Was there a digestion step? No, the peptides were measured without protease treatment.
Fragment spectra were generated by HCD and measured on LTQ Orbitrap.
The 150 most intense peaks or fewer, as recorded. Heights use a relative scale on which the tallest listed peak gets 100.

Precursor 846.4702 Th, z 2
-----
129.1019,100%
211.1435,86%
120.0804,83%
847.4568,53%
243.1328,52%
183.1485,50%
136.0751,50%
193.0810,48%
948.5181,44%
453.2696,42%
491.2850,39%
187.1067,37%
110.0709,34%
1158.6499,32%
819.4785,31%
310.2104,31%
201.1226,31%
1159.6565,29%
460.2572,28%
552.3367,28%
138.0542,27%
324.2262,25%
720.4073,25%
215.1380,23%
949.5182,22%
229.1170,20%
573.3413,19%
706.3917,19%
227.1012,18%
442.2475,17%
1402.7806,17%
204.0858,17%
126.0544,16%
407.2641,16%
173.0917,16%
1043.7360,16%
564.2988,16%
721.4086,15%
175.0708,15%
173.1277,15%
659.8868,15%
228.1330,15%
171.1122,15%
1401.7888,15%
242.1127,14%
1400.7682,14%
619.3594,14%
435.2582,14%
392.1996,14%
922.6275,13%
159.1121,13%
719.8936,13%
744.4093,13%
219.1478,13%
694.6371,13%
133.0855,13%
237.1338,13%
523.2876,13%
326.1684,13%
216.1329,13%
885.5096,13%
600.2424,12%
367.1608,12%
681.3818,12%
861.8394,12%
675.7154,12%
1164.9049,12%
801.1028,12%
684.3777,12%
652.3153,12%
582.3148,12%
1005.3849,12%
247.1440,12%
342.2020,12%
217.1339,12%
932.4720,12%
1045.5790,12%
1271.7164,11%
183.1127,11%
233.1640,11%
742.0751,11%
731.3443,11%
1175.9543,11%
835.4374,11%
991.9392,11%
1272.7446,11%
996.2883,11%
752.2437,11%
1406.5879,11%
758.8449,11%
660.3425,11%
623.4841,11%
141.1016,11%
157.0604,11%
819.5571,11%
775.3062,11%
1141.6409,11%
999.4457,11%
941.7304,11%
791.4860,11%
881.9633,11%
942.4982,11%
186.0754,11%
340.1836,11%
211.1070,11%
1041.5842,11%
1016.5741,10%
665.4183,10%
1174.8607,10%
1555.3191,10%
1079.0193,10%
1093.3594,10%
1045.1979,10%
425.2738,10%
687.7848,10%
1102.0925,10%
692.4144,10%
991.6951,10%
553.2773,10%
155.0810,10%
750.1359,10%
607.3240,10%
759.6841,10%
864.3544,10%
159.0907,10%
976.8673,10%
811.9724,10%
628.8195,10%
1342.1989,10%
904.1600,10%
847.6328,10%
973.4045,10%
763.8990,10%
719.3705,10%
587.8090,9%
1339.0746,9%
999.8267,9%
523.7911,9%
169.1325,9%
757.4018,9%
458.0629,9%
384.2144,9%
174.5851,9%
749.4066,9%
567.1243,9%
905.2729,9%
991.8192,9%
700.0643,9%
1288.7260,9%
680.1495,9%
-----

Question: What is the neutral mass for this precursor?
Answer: Evaluating 2 × (m/z − 1.00728) gives 1690.926 Da.

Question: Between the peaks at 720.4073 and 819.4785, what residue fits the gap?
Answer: Taking the difference yields 99.0712, in agreement with valine (V), residue mass 99.0684.

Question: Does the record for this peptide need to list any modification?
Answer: None.

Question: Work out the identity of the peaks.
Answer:
* 120.08 = imm F
* 173.13 = a(2)
* 175.07 = y(2)-H2O
* 183.11 = b(2)-H2O
* 193.08 = y(2)
* 201.12 = b(2)
* 324.23 = PIL internal
* 326.17 = VEP internal
* 340.18 = EPI internal
* 342.20 = LEV internal
* 392.20 = MLF internal
* 442.25 = b(4)-H2O
* 453.27 = EPIL internal
* 460.26 = b(4)
* 523.29 = b(9)²⁺
* 523.79 = b(9)²⁺ iso1
* 552.34 = PILEV internal
* 573.34 = b(5)
* 692.41 = a(6)
* 720.41 = b(6)
* 721.41 = b(6) iso1
* 744.41 = y(7)
* 791.49 = a(7)
* 819.48 = b(7)
* 948.52 = b(8)
* 949.52 = b(8) iso1
* 1045.58 = b(9)
* 1158.65 = b(10)
* 1159.66 = b(10) iso1
* 1400.77 = b(12)

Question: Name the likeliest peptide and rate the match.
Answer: ISKMLFVEPILEVSS
Estimated confidence: secure

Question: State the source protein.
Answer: Plasma protease C1 inhibitor (SERPING1, P05155), residues 50 to 64.